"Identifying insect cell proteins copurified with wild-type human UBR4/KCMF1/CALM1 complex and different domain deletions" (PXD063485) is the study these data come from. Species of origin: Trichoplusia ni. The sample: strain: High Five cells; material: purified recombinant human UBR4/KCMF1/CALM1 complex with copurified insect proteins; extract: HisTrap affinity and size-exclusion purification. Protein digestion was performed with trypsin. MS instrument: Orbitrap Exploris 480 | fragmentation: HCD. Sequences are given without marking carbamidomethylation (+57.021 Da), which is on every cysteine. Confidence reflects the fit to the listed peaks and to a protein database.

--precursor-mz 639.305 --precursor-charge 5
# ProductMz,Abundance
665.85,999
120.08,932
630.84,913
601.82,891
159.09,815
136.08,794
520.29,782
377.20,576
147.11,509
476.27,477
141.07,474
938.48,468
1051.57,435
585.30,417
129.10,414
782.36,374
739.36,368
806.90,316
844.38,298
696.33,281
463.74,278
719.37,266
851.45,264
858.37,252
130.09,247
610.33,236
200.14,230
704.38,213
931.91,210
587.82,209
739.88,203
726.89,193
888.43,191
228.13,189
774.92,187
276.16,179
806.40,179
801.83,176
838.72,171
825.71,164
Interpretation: ARLEDARNLYQFLEDHDEEEGWVTEK
Est. probability: 0.99
PTMs: none
Calculated monoisotopic mass: 3191.4796 Da
Share of listed intensity explained: 69%
Taxon: Trichoplusia ni
Measured neutral mass: 3191.489 Da
Stretches of unproven order: A1-D5, A6-N8, E14-D17
What each peak is: 120.08 imm(F), 129.10 y1-H2O, 130.09 y1-NH3, 136.08 imm(Y), 147.11 y1, 159.09 imm(W), 200.14 internal NL-CO, 228.13 internal NL, 276.16 y2, 377.20 y3, 463.74 b8(2+), 476.27 y4, 520.29 b9(2+), 585.30 b5, 601.82 b10(2+), 665.85 b11(2+), 696.33 b17(3+), 719.37 y6, 739.36 b18(3+), 782.36 b19(3+), 801.83 y13(2+), 844.38 b21(3+), 858.37 y14(2+), 931.91 y15(2+)